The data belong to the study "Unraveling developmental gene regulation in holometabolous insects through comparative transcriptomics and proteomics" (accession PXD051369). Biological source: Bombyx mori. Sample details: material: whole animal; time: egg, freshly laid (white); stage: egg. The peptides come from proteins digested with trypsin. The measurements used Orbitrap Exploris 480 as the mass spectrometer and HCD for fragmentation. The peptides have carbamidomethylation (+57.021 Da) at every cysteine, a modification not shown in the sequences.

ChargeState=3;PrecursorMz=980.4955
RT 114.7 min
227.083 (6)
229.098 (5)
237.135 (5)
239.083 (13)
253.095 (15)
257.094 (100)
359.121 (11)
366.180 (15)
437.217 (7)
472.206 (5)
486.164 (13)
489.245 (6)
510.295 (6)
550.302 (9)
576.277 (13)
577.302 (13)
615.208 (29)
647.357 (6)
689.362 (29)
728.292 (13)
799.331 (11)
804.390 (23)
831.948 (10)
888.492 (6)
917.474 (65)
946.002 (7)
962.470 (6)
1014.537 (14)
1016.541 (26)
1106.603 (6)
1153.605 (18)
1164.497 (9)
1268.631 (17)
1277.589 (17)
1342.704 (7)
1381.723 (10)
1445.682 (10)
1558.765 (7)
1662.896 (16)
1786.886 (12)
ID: FSNDEIALHDLPAIIDHVLDISGQER + a sodium ion in place of a proton (+21.982 Da) (site open)
How sure: probable, 90%
Species: Bombyx mori
Neutral mass: 2938.465 Da
Fragment assignments:
* 489.25 = y4
* 576.28 = y5
* 689.36 = y6
* 804.39 = y7
* 917.47 = y8
* 1016.54 = y9
* 1153.61 = y10
* 577.30 = y10^2
* 1268.63 = y11
* 1381.72 = y12
* 1662.90 = y15
* 831.95 = y15^2
* 888.49 = y16^2
* 946.00 = y17^2
* 1014.54 = y18^2
* 1106.60 = y20^2
* 486.16 = b4
* 615.21 = b5
* 728.29 = b6
* 799.33 = b7
* 1164.50 = b10
* 1277.59 = b11
* 1445.68 = b13
* 1558.77 = b14
* 1786.89 = b16
* 962.47 = b17^2
* 237.14 = internal HV
* 253.10 = internal HD
* 366.18 = internal LHD
* 437.22 = internal ALHD
* 510.30 = internal PAIID
* 647.36 = internal PAIIDH